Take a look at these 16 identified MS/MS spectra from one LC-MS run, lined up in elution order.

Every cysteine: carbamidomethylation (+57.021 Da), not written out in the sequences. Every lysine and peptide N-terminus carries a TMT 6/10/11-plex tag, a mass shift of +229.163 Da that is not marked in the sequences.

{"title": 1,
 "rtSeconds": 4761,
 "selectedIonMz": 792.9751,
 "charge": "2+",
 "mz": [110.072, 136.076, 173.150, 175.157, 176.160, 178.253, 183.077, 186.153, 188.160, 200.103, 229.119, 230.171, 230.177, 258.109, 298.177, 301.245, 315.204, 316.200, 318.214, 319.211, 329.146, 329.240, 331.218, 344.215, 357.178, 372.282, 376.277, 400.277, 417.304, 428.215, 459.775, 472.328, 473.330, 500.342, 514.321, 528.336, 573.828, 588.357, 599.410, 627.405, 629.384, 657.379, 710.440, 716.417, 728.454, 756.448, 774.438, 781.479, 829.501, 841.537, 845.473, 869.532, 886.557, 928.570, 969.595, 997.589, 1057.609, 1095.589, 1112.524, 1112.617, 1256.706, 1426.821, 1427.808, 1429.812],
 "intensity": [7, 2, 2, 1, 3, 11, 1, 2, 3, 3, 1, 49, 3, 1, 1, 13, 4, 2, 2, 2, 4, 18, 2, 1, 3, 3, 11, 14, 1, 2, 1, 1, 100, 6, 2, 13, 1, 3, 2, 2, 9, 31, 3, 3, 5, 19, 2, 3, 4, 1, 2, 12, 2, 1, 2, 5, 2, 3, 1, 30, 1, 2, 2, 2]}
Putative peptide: VAQEVLQDPK
How sure: 99%
Measured neutral mass: 1583.936 Da
Peak assignments:
200.103  int(AQ)
229.119  int(EV)
230.171  whole tag
258.109  int(QE)
301.245  a1
329.146  int(AQE)
329.240  b1
357.178  int(QEV)
372.282  a2
376.277  y1
400.277  b2
428.215  int(AQEV)
473.330  y2
500.342  a3
528.336  b3
588.357  y3
629.384  a4
657.379  b4
716.417  y4
728.454  a5
756.448  b5
829.501  y5
841.537  a6
869.532  b6
928.570  y6
969.595  a7
997.589  b7
1057.609  y7
1095.589  b8-NH3
1112.617  b8
1256.706  y9

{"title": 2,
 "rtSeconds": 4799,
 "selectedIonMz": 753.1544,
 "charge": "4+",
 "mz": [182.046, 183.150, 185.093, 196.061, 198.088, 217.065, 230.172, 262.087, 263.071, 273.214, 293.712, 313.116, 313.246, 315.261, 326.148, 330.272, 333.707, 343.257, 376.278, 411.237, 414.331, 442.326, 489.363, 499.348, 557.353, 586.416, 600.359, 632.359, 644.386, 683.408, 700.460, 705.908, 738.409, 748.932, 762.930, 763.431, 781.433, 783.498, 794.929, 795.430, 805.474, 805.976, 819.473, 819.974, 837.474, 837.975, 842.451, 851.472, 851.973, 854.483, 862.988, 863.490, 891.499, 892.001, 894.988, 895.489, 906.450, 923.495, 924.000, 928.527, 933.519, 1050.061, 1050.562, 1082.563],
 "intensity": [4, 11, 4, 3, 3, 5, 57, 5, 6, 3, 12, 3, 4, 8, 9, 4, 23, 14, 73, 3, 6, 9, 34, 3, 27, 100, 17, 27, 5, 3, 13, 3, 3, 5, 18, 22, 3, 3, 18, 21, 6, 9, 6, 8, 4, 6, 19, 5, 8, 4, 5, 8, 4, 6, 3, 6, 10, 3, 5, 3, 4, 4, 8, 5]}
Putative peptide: LVDSM(+15.99)DKPGGNISGTTDM(+15.99)NPIK
How sure: 99%
Measured neutral mass: 3008.588 Da
Peak assignments:
230.172  whole tag
262.087  int(M(+15.99)N)
263.071  int(M(+15.99)D)
293.712  y3^2
315.261  a1
326.148  int(PGGN)
343.257  b1
376.278  y1
414.331  a2
442.326  b2
489.363  y2
557.353  b3
586.416  y3
632.359  b7^2
644.386  b4
700.460  y4
783.498  y5-CH4SO
794.929  b11^2
795.430  b11^2 13C
842.451  b6-CH4SO
851.472  b12^2
851.973  b12^2 13C
894.988  b13^2
895.489  b13^2 13C
906.450  b6
923.495  b14^2
924.000  b14^2 13C

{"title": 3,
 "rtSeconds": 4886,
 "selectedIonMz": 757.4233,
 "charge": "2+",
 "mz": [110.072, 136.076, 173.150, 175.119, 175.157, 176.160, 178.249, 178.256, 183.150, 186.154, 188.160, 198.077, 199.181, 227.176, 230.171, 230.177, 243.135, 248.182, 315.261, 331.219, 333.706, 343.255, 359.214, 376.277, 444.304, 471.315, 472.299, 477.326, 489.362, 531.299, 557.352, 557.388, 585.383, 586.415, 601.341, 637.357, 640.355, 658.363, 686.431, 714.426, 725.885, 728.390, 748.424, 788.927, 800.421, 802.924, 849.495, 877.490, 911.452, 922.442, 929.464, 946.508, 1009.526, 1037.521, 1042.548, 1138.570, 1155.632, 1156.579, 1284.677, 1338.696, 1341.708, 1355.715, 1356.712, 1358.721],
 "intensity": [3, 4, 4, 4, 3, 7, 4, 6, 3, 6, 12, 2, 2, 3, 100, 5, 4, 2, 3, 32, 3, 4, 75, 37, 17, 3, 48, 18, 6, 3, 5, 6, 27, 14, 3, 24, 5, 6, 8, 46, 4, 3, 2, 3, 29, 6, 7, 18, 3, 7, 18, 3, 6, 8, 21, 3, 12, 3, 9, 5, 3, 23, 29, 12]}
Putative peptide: EILEYCTK
How sure: 99%
Measured neutral mass: 1512.832 Da
Peak assignments:
136.076  imm(Y)
199.181  int(IL-CO)
227.176  int(IL)
230.171  whole tag
243.135  int(LE)
331.219  a1
359.214  b1
376.277  y1
444.304  a2
472.299  b2
477.326  y2
557.388  a3
585.383  b3
637.357  y3
686.431  a4
714.426  b4
748.424  parent-H2O^2
800.421  y4
849.495  a5
877.490  b5
911.452  y5-H2O
929.464  y5
1009.526  a6
1037.521  b6
1042.548  y6
1138.570  b7
1155.632  y7

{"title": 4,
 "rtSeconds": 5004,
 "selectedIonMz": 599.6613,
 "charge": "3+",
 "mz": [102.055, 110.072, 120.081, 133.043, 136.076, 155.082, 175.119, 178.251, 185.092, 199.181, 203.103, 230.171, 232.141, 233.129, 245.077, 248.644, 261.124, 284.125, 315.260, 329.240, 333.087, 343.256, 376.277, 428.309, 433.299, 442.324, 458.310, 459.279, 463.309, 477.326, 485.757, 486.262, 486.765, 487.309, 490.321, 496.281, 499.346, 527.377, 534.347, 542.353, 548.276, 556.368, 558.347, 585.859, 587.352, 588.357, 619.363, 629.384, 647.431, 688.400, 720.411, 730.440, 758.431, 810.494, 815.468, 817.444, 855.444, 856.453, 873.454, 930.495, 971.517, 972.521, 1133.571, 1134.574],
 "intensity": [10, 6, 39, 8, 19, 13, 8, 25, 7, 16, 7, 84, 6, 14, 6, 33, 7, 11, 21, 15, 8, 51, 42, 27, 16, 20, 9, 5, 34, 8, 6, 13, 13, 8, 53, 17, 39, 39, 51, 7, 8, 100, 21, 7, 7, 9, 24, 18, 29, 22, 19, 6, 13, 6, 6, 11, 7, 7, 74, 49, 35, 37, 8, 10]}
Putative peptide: VVVACGDFTEGGK
How sure: 99%
Measured neutral mass: 1795.962 Da
Peak assignments:
102.055  imm(E)
120.081  imm(F)
133.043  imm(C(cam))
230.171  whole tag
329.240  b1
333.087  int(CGD)
376.277  y1
428.309  b2
433.299  y2
490.321  y3
527.377  b3
619.363  y4
720.411  y5
815.468  b6
930.495  b7

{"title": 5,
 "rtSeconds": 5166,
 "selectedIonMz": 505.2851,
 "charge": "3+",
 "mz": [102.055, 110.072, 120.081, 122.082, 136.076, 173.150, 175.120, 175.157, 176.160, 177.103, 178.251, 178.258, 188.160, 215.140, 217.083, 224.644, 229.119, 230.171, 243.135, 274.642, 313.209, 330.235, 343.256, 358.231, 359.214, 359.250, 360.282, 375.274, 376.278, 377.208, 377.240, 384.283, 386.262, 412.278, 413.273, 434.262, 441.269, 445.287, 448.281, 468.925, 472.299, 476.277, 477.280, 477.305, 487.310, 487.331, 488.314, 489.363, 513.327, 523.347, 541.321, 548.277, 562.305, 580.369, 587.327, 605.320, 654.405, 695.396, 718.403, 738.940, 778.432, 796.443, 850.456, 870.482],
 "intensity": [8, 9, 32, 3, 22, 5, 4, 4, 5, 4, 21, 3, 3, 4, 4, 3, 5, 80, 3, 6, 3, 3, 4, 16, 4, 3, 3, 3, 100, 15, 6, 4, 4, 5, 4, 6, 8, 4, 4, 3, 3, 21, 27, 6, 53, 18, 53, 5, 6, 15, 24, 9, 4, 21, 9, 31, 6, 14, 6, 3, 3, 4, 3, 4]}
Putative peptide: M(+15.99)VELTDGFK
How sure: 99%
Measured neutral mass: 1512.833 Da
Peak assignments:
102.055  imm(E)
120.081  imm(F)
230.171  whole tag
359.250  y1-NH3
376.278  y1
377.208  b1
412.278  b2-CH4SO
448.281  a2
476.277  b2
523.347  y2
541.321  b3-CH4SO
580.369  y3
605.320  b3
654.405  b4-CH4SO
695.396  y4
718.403  b4
778.432  y5-H2O
796.443  y5
870.482  b6-CH4SO

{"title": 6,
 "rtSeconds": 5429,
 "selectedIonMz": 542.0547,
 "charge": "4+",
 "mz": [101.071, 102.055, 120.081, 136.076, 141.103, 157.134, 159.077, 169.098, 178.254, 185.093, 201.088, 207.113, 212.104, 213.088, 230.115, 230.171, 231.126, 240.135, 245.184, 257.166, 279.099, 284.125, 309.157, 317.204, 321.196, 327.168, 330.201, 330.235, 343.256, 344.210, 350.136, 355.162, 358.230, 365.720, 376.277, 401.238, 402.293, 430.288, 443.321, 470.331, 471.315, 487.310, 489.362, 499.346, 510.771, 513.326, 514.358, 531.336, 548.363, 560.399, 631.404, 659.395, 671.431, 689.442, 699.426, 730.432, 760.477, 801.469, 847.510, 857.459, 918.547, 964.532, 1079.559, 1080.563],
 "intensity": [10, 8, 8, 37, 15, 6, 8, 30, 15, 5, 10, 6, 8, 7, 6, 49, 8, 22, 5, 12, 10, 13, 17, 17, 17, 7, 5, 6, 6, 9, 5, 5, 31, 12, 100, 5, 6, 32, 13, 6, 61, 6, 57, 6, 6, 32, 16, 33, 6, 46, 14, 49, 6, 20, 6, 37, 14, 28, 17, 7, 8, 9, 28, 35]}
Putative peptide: SITQAAYDPAASAEALK
How sure: 99%
Measured neutral mass: 2164.190 Da
Peak assignments:
101.071  imm(Q)
102.055  imm(E)
136.076  imm(Y)
141.103  int(PA-CO)
159.077  int(AS)
169.098  int(PA)
185.093  int(DP-CO)
201.088  int(AE)
212.104  int(TQ-H2O)
213.088  int(DP)
230.115  int(TQ)
230.171  whole tag
240.135  int(PAA)
245.184  y2^2
279.099  int(YD)
284.125  int(DPA)
317.204  b1
327.168  int(PAAS)
350.136  int(AYD)
355.162  int(DPAA)
376.277  y1
402.293  a2
430.288  b2
489.362  y2
513.326  b3-H2O
531.336  b3
560.399  y3
631.404  a4
659.395  b4
671.431  y4-H2O
689.442  y4
730.432  b5
760.477  y5
801.469  b6
847.510  y6
918.547  y7
964.532  b7
1079.559  b8
1080.563  b8 13C

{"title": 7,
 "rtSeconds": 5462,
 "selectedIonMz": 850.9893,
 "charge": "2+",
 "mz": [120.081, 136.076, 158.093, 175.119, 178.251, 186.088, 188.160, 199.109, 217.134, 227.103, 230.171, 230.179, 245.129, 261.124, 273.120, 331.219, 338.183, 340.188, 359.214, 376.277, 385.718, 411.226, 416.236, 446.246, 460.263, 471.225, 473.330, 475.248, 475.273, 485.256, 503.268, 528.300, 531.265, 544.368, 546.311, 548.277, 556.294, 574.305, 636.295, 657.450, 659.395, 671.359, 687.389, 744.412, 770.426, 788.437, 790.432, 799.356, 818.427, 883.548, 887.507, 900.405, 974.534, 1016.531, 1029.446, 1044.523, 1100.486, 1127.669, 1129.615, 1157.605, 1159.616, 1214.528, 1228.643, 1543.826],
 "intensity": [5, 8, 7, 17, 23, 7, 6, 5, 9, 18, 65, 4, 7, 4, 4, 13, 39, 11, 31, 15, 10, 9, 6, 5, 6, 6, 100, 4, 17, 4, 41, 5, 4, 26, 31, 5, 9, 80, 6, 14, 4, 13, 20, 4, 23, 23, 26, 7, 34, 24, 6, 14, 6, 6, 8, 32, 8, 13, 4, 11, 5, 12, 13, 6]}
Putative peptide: EGSAPFPELAPK
How sure: 99%
Measured neutral mass: 1699.964 Da
Peak assignments:
120.081  imm(F)
199.109  int(PE-CO)
217.134  int(PF-CO)
227.103  int(PE)
230.171  whole tag
245.129  int(PF)
331.219  a1
340.188  int(PEL)
359.214  b1
376.277  y1
411.226  int(PELA)
416.236  b2
471.225  int(PFPE)
473.330  y2
475.273  a3
485.256  b3-H2O
503.268  b3
544.368  y3
546.311  a4
556.294  b4-H2O
574.305  b4
657.450  y4
671.359  b5
790.432  a6
818.427  b6
883.548  y6
1016.531  a8
1044.523  b8
1127.669  y8
1129.615  a9
1157.605  b9
1228.643  b10

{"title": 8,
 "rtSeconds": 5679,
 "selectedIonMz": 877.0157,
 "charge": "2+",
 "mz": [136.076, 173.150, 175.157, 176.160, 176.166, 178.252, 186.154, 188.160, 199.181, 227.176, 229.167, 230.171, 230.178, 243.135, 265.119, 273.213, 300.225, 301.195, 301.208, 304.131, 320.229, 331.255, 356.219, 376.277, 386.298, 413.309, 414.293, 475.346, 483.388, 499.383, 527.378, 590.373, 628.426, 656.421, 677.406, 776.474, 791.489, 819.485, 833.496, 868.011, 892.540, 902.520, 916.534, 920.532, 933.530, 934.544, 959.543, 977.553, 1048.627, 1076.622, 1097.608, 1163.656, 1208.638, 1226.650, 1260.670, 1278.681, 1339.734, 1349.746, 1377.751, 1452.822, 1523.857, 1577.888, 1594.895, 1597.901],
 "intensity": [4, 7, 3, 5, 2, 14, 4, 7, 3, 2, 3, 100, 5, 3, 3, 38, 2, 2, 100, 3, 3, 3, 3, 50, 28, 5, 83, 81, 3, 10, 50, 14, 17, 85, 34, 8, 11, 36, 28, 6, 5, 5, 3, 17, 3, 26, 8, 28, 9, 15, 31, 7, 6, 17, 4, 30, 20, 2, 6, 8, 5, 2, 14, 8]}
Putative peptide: AILEYTGVSDVK
How sure: 99%
Measured neutral mass: 1752.017 Da
Peak assignments:
136.076  imm(Y)
199.181  int(IL-CO)
227.176  int(IL)
230.171  whole tag
243.135  int(LE)
265.119  int(YT)
273.213  a1
301.208  b1
356.219  int(ILE)
376.277  y1
386.298  a2
414.293  b2
475.346  y2
499.383  a3
527.378  b3
590.373  y3
628.426  a4
656.421  b4
677.406  y4
776.474  y5
791.489  a5
819.485  b5
833.496  y6
868.011  parent-H2O^2
892.540  a6
902.520  b6-H2O
916.534  y7-H2O
920.532  b6
934.544  y7
959.543  b7-H2O
977.553  b7
1048.627  a8
1076.622  b8
1097.608  y8
1163.656  b9
1208.638  y9-H2O
1226.650  y9
1260.670  b10-H2O
1278.681  b10
1339.734  y10
1377.751  b11
1452.822  y11

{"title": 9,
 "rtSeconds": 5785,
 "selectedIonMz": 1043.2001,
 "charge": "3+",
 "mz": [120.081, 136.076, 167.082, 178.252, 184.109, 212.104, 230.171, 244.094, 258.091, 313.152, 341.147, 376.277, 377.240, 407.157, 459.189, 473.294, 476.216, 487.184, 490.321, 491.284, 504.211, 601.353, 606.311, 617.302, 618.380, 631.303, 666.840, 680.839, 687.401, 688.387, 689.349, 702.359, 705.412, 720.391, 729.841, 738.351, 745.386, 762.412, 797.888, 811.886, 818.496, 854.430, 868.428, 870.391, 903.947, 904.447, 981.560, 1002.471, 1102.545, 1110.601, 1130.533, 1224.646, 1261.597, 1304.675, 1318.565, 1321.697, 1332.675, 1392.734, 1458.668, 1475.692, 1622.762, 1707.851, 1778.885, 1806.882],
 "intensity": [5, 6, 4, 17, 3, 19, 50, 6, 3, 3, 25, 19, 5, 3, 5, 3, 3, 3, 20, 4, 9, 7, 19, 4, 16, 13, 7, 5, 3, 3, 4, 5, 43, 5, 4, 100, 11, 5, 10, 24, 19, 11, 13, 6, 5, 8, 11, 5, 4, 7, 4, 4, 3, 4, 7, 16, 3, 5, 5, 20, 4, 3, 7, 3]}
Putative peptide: FNDRPCQNVDFLAPNEYLSQNK
How sure: 99%
Measured neutral mass: 3126.578 Da
Peak assignments:
120.081  imm(F)
136.076  imm(Y)
184.109  int(PN-CO)
212.104  int(PN)
230.171  whole tag
244.094  int(NE)
258.091  int(PC)
341.147  int(PNE)
376.277  y1
377.240  b1
407.157  int(NEY)
473.294  y2-NH3
476.216  int(NVDF)
490.321  y2
491.284  b2
504.211  int(PNEY)
601.353  y3-NH3
606.311  b3
618.380  y3
631.303  b8^2
680.839  b9^2
687.401  y4-H2O
688.387  y4-NH3
705.412  y4
729.841  b10-NH3^2
738.351  b10^2
745.386  b4-NH3
762.412  b4
811.886  b11^2
818.496  y5
868.428  b12^2
903.947  b13^2
904.447  b13^2 13C
981.560  y6
1002.471  b6-NH3
1110.601  y7
1130.533  b7-NH3
1224.646  y8
1261.597  b8
1304.675  y9-NH3
1321.697  y9
1392.734  y10
1458.668  b10-NH3
1475.692  b10
1622.762  b11
1778.885  a13
1806.882  b13

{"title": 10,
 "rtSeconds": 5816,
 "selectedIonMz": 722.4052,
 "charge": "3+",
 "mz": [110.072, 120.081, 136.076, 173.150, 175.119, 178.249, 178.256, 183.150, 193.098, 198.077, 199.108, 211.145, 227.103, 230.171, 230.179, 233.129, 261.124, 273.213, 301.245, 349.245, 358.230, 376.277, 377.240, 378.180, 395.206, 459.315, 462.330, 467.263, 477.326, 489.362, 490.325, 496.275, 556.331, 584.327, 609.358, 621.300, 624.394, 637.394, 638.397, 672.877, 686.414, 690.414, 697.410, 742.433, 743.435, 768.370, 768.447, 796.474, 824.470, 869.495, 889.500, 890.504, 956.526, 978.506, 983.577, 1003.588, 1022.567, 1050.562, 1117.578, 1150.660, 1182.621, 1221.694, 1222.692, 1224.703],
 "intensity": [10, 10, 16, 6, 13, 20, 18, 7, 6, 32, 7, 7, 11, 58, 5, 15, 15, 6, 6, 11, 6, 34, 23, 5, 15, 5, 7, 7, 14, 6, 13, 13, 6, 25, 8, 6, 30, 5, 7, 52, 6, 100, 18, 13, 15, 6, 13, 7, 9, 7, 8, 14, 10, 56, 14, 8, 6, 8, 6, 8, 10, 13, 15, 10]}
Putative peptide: AGPELATSPEPYVFTK
How sure: 99%
Measured neutral mass: 2164.194 Da
Peak assignments:
120.081  imm(F)
136.076  imm(Y)
230.171  whole tag
273.213  a1
358.230  b2
376.277  y1
459.315  y2-H2O
477.326  y2
556.331  a4
584.327  b4
624.394  y3
697.410  b5
768.447  b6
869.495  b7
956.526  b8
983.577  y6
1182.621  b10

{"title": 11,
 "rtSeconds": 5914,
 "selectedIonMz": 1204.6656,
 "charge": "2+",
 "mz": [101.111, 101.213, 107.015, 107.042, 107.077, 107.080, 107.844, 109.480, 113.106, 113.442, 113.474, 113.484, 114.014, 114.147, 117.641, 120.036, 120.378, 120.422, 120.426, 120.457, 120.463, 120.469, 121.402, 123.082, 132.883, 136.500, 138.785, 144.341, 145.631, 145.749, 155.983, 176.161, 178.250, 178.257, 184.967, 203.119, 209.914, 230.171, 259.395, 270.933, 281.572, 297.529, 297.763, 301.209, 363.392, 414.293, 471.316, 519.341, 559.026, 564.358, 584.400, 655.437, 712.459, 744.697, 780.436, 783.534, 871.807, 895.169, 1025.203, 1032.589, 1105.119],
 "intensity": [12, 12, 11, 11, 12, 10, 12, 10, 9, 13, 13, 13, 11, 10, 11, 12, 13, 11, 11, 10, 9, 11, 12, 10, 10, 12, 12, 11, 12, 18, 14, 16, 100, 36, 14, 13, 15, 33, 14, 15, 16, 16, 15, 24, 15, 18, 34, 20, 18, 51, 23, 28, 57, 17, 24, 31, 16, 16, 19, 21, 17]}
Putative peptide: ALGLAGVM(+15.99)GGLNSEITDSTK
How sure: 90%
Measured neutral mass: 2407.317 Da
Peak assignments:
230.171  whole tag
301.209  b1
414.293  b2
471.316  b3
564.358  y3
584.400  b4
655.437  b5
712.459  b6
780.436  y5

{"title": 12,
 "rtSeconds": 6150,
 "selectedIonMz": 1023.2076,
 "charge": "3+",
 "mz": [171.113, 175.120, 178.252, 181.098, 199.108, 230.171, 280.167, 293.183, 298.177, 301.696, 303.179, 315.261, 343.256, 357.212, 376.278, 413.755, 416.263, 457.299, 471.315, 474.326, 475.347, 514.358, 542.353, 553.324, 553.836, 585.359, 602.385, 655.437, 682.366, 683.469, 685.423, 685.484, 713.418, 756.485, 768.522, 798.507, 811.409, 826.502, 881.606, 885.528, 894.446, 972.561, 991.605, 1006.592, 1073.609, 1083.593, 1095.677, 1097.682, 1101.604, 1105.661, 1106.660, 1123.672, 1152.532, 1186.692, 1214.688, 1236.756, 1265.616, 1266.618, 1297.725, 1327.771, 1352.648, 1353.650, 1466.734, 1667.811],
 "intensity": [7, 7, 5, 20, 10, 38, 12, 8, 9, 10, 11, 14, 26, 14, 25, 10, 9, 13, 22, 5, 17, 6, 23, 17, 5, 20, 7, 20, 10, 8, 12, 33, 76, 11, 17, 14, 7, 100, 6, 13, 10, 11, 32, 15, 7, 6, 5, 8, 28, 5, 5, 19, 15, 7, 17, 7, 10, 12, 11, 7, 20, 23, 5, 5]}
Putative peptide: LNQQLPTVITSNLSLEEM(+15.99)EEHLGAR
How sure: 99%
Measured neutral mass: 3066.601 Da
Peak assignments:
175.120  y1
230.171  whole tag
280.167  int(PTV-H2O)
298.177  int(PTV)
303.179  y3
315.261  a1
343.256  b1
416.263  y4
457.299  b2
553.324  y5
585.359  b3
682.366  y6
685.423  a4
713.418  b4
798.507  a5
811.409  y7
826.502  b5
894.446  y8-CH4SO
1006.592  b7-H2O
1095.677  a8
1105.661  b8-H2O
1106.660  b8-H2O 13C
1123.672  b8
1152.532  y10-CH4SO
1236.756  b9
1265.616  y11-CH4SO
1266.618  y11-CH4SO 13C
1352.648  y12-CH4SO
1353.650  y12-CH4SO 13C
Likely co-fragmented peptide: IQALTESEIM(+15.99)PIVK, 2+, precursor 1023.60. Ions: y1 376.278, b2 471.315, y2 475.347, b3 542.353, b4 655.437, y4 685.484, b5 756.485, b6 885.528, b7 972.561, b8 1101.604, b9 1214.688

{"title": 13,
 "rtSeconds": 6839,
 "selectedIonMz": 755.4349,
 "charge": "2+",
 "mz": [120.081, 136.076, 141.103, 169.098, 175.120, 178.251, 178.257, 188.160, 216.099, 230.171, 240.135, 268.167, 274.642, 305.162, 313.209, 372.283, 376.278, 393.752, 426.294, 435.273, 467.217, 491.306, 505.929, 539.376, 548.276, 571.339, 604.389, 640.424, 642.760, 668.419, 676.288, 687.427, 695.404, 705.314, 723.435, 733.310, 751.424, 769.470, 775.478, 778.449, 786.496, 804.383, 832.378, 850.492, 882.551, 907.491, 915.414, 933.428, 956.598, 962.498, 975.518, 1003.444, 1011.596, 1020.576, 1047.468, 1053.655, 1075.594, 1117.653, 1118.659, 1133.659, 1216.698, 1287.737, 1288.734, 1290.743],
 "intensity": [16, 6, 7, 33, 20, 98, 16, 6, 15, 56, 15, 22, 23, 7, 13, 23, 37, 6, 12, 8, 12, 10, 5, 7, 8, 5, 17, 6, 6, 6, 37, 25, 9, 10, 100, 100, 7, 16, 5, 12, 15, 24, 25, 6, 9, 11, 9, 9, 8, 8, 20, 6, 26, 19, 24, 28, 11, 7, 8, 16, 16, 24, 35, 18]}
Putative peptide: M(+15.99)IIETLEIFR
How sure: 90%
Measured neutral mass: 1508.855 Da
Peak assignments:
120.081  imm(F)
175.120  y1
230.171  whole tag
305.162  y2-NH3
426.294  b2-CH4SO
435.273  y3
539.376  b3-CH4SO
668.419  b4-CH4SO
723.435  parent-CH4SO^2
769.470  b5-CH4SO
778.449  y6
882.551  b6-CH4SO
907.491  y7
1011.596  b7-CH4SO
1020.576  y8
1075.594  b7
1133.659  y9

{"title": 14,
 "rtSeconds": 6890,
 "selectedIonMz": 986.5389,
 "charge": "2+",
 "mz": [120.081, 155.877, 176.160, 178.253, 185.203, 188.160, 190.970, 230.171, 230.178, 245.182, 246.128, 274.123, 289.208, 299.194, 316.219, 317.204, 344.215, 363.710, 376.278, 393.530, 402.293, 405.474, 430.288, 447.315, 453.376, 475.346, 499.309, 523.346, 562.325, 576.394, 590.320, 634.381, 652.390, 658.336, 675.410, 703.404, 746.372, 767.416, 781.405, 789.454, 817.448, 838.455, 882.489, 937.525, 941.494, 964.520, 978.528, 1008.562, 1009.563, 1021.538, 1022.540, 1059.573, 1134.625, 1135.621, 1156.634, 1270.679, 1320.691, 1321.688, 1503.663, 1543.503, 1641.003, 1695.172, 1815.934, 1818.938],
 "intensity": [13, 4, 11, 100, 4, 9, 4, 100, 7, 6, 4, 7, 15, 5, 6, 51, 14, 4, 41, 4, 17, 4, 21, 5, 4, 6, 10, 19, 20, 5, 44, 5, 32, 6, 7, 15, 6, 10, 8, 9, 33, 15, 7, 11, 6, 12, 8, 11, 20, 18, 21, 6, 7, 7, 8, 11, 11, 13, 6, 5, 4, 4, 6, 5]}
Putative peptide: SICLNFGLADEFK
How sure: 99%
Measured neutral mass: 1971.063 Da
Peak assignments:
120.081  imm(F)
230.171  whole tag
246.128  int(IC-CO)
274.123  int(IC)
289.208  a1
317.204  b1
376.278  y1
402.293  a2
430.288  b2
523.346  y2
562.325  a3
590.320  b3
634.381  y3-H2O
652.390  y3
675.410  a4
703.404  b4
767.416  y4
789.454  a5
817.448  b5
838.455  y5
964.520  b6
1008.562  y7
1021.538  b7
1022.540  b7 13C
1134.625  b8
1135.621  b8 13C
1320.691  b10
1321.688  b10 13C

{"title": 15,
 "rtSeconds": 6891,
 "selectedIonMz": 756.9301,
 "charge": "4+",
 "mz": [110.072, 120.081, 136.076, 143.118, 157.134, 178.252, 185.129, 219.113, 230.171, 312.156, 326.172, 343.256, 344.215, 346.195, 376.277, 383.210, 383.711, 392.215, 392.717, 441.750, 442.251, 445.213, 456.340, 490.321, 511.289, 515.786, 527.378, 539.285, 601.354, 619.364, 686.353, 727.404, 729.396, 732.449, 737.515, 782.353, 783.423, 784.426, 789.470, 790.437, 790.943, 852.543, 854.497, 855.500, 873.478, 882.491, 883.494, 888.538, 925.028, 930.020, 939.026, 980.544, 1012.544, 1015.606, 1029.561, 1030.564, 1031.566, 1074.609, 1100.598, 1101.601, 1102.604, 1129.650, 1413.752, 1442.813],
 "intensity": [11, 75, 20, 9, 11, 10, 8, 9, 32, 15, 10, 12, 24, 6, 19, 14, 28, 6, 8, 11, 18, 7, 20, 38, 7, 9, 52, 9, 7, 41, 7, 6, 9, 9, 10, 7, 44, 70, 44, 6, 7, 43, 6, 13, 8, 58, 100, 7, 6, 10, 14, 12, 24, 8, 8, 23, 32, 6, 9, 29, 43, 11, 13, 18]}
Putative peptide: LIAPIDYNLAEHPSLM(+15.99)IVGIENK
How sure: 99%
Measured neutral mass: 3023.691 Da
Peak assignments:
110.072  imm(H)
136.076  imm(Y)
157.134  int(IA-CO)
185.129  int(IA)
230.171  whole tag
326.172  int(PID)
343.256  b1
376.277  y1
445.213  int(PSLM(+15.99))
456.340  b2
490.321  y2
527.378  b3
601.354  y3-H2O
619.364  y3
732.449  y4
737.515  b5
789.470  y5
790.437  b12^2
790.943  b12^2 13C
852.543  b6
873.478  b14-H2O^2
882.491  b14^2
888.538  y6
930.020  b15-H2O^2
939.026  b15^2
1012.544  b16^2
1015.606  b7
1129.650  b8
1442.813  b11

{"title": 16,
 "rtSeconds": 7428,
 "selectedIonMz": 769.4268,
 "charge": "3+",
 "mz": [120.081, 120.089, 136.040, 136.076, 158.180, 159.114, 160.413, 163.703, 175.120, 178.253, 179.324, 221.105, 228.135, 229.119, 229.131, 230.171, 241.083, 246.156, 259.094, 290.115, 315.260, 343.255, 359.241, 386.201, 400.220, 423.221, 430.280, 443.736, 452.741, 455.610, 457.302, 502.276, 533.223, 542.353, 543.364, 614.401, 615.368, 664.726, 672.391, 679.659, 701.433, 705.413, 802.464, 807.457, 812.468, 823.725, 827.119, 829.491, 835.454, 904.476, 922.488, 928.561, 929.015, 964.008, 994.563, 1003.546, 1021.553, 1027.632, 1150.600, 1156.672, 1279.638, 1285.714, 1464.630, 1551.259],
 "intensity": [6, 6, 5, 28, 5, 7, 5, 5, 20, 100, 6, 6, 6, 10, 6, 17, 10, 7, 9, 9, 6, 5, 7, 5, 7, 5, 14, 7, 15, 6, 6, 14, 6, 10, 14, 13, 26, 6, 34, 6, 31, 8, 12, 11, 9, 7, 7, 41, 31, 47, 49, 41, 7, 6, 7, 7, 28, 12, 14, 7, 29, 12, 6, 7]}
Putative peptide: LNGTGYSVEEVVQSAIAIAR
How sure: 99%
Measured neutral mass: 2305.259 Da
Peak assignments:
136.076  imm(Y)
175.120  y1
228.135  int(VQ)
229.119  int(VE)
229.131  y2-NH3
230.171  whole tag
241.083  int(EE-H2O)
246.156  y2
259.094  int(EE)
315.260  a1
343.255  b1
359.241  y3
400.220  int(QSAI)
430.280  y4
457.302  b2
543.364  y5
614.401  y6
615.368  b4
672.391  b5
701.433  y7
807.457  a6
812.468  y8-NH3
829.491  y8
835.454  b6
904.476  b7-H2O
922.488  b7
928.561  y9
1003.546  b8-H2O
1021.553  b8
1027.632  y10
1150.600  b9
1156.672  y11
1279.638  b10
1285.714  y12

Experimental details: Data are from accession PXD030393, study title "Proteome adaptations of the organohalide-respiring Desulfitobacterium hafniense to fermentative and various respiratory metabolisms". The sample is from Desulfitobacterium hafniense DCB-2. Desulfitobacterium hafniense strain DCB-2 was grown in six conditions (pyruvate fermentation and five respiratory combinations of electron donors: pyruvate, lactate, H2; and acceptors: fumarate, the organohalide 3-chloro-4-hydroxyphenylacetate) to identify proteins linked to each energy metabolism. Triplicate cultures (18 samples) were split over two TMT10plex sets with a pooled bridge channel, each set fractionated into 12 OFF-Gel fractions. The sample: strain: DCB-2; material: cells; extract: OFF-Gel peptide fraction; fraction: 02. The digesting enzyme was trypsin. The instrument was Orbitrap Fusion Lumos, and the fragmentation method was HCD.